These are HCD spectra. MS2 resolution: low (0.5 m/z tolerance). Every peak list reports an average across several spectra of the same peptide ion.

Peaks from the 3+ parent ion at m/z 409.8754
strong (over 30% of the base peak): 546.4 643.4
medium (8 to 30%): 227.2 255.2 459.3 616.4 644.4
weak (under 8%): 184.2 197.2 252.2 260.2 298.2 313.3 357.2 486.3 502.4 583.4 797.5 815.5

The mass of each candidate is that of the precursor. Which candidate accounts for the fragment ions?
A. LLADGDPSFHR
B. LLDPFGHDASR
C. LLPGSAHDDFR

The answer is LLADGDPSFHR, option A. A count of matched b and y ions gives 6 for A, 2 for B and 1 for C.

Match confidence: 99%
Labelled peaks:
m/z 459.3: y3
m/z 546.4: y4
m/z 643.4: y5
m/z 815.5: y7
m/z 227.2: b2
m/z 298.2: b3
m/z 313.3: y5-H2O^2+
m/z 644.4: y5 13C